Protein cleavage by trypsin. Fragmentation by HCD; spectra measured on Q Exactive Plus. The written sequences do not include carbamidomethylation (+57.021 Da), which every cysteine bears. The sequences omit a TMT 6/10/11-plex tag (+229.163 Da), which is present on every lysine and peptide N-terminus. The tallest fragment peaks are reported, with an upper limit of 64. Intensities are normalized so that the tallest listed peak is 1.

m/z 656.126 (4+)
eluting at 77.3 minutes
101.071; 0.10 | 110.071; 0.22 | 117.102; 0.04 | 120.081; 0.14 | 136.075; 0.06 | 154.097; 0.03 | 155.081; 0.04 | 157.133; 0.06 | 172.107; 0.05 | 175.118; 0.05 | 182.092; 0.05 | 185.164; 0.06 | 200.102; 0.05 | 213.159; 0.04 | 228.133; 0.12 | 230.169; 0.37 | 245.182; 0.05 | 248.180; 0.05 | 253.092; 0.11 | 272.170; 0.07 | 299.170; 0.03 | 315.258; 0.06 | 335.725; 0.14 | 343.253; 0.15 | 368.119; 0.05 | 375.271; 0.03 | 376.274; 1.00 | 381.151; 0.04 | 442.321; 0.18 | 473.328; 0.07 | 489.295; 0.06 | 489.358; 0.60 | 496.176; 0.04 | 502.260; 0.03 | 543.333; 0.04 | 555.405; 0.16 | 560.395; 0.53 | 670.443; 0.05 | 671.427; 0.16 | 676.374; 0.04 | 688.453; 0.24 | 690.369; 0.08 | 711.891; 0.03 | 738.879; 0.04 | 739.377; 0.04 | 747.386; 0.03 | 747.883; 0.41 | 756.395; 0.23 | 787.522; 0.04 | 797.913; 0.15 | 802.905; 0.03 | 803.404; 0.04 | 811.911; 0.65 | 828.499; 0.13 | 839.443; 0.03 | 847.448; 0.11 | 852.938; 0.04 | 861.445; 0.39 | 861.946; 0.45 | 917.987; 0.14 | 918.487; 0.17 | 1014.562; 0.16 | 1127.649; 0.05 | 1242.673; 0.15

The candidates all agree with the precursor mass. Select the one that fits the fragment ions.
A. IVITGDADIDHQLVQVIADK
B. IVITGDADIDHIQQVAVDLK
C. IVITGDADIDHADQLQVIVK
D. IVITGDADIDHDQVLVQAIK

D fits best. Matched ions (b and y): 9 for A, 11 for B, 10 for C and 18 for D.

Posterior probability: 99%
Fragment ions: [(101.07, "Imm-Q"), (110.07, "Imm-H"), (172.11, "internal-QA-CO"), (185.16, "internal-VI-CO"), (200.10, "internal-QA"), (213.16, "internal-VI"), (228.13, "internal-QV"), (230.17, "whole tag"), (245.18, "y2²⁺"), (253.09, "internal-DH"), (299.17, "internal-VQA"), (315.26, "a1"), (343.25, "b1"), (368.12, "internal-DHD"), (376.27, "y1"), (381.15, "internal-HDQ"), (442.32, "b2"), (489.36, "y2"), (496.18, "internal-DHDQ"), (555.41, "b3"), (560.40, "y3"), (670.44, "y4-H2O"), (671.43, "y4-NH3"), (688.45, "y4"), (690.37, "b11²⁺"), (738.88, "b12-H2O²⁺"), (739.38, "b12-H2O²⁺ 13C"), (747.88, "b12²⁺"), (787.52, "y5"), (802.91, "b13-H2O²⁺"), (803.40, "b13-NH3²⁺"), (811.91, "b13²⁺"), (828.50, "b6"), (852.94, "b14-NH3²⁺"), (861.45, "b14²⁺"), (861.95, "b14²⁺ 13C"), (917.99, "b15²⁺"), (918.49, "b15²⁺ 13C"), (1014.56, "b8"), (1127.65, "b9"), (1242.67, "b10")]